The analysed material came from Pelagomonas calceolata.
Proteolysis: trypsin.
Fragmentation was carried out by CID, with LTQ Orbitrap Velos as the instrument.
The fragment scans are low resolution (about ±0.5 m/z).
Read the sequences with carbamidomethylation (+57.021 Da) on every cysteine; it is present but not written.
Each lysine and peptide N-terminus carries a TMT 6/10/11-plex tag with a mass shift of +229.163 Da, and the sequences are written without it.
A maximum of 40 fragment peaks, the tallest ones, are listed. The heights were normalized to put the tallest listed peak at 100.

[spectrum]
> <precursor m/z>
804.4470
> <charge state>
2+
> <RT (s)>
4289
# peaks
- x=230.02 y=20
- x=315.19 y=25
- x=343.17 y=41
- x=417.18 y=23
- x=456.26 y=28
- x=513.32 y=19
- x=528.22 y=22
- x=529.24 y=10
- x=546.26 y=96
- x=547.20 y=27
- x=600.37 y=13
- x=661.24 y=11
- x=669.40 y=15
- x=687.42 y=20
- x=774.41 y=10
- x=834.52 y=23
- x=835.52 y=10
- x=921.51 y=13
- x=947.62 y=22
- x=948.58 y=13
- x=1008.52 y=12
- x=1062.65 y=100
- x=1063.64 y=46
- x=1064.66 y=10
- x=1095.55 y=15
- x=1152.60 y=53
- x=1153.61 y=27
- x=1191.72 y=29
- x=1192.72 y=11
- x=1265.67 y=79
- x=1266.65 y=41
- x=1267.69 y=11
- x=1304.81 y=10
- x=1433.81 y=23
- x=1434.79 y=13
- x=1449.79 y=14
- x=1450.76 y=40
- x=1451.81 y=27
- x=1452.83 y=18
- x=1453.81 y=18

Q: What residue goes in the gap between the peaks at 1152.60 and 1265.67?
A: Gap 113.07: leucine or isoleucine (L/I), residue mass 113.08.

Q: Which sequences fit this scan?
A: ILGSSFLDELER (prob. 99%)

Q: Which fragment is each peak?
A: b8 1062.65, y4 546.26, y11 1265.67, y10 1152.60, b8+i 1063.64, b1 343.17, y11+i 1266.65, b9 1191.72, b2 456.26, y10+i 1153.61, y4+i 547.20, a1 315.19, b11 1433.81, y3 417.18, b6 834.52, b7 947.62, y4-H2O 528.22, b5 687.42, b3 513.32, y9 1095.55, b5-H2O 669.40, b11+i 1434.79, b4 600.37, y7 921.51, b7+i 948.58, y8 1008.52, y5 661.24, b9+i 1192.72, y6 774.41, b6+i 835.52, b10 1304.81

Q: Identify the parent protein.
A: CRAL-TRIO domain-containing protein (PECAL_4P08220, A0A8J2WYJ6), residues 1154 to 1165.

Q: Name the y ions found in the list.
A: y3, y4, y5, y6, y7, y8, y9, y10 and y11.